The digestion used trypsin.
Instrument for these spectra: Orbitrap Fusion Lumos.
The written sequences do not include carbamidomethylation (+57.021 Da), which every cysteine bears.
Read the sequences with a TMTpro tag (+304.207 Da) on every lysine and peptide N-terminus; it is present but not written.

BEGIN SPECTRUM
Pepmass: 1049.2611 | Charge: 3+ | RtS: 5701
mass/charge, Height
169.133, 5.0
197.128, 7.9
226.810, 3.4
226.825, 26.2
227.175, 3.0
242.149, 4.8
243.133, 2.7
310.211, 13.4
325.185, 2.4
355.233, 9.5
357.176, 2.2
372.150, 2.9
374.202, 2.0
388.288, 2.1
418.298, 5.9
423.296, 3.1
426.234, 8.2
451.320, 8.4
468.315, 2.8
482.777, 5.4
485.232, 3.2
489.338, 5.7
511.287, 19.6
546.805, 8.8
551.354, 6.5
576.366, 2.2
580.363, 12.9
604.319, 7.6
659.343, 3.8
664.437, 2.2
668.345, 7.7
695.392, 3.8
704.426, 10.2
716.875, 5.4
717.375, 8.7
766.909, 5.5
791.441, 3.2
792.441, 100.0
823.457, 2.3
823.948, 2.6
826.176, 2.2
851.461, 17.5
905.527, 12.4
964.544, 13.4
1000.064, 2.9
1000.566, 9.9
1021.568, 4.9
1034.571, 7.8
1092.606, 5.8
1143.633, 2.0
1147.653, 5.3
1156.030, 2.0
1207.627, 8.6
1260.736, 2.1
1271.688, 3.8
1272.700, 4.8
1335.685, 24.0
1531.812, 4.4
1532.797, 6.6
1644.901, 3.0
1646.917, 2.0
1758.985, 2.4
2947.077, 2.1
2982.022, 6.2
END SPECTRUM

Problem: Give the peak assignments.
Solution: internal PV-CO at 169.13; internal PV at 197.13; internal IL at 227.18; internal LQ at 242.15; internal LE at 243.13; internal PVI at 310.21; internal QPV at 325.19; internal ILQ at 355.23; internal LGAD at 357.18; internal GADQ at 372.15; b1 at 418.30; internal PVIL at 423.30; y1 at 451.32; internal ILQL at 468.32; b2 at 489.34; internal PVILQ at 551.35; b3 at 576.37; y2 at 580.36; internal PVILQL at 664.44; y3 at 695.39; b5 at 704.43; y4 at 792.44; b6 at 851.46; y5 at 905.53; b7 at 964.54; b8 at 1021.57; y6 at 1034.57; b9 at 1092.61; b10-CH4SO at 1143.63; y7 at 1147.65; b10 at 1207.63; y8 at 1260.74; b11-CH4SO at 1271.69; b11-CH4SO isotope at 1272.70; b11 at 1335.69; b13 at 1531.81; b14 at 1644.90

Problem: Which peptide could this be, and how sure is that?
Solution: {"IASGAM(+15.99)LGADQPVILQLLEIPDEK": "confident, 99%"}

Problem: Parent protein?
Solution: Malate dehydrogenase (mdh, P61973), residues 24 to 47.

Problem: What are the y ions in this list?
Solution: y1, y2, y3, y4, y5, y6, y7 and y8.

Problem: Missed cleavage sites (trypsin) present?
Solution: Count: 0.

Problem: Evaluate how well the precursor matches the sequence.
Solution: Theory gives m/z 1049.2607; the error is then +0.4 ppm.